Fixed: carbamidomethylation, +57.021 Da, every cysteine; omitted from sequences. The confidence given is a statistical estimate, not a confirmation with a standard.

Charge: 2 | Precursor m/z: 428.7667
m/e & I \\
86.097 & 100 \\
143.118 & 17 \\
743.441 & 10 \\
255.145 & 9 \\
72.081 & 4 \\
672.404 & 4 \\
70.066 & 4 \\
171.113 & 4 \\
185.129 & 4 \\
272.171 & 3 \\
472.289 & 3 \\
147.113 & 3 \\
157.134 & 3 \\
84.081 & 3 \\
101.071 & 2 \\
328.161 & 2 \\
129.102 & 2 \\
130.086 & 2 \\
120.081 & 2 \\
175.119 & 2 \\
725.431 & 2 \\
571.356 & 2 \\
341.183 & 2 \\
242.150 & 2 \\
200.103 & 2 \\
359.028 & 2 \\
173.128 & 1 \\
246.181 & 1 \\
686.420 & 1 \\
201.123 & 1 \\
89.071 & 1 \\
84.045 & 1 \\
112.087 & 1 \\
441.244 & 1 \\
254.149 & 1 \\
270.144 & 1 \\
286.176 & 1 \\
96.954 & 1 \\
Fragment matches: imm. L/I (86.097) | a(2) (143.118) | imm. V (72.081) | b(2) (171.113) | int. LA (185.129) | y(1) (147.113) | int. LA-28 (157.134) | imm. K-17 (84.081) | imm. Q (101.071) | int. AQQ (328.161) | y(1)-18 (129.102) | y(1)-17 (130.086) | b(3) (242.150) | int. AQ (200.103) | y(2) (246.181) | y(6) (686.420) | imm. Q-17 (84.045) | int. LAQQ (441.244)
Sequence: GLAQQLVK
Reliability: 0.70
Competing matches: LGAQQLVK (0.15)
Observed mass: 855.519 Da

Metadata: Digestion: trypsin. Fragmentation | HCD.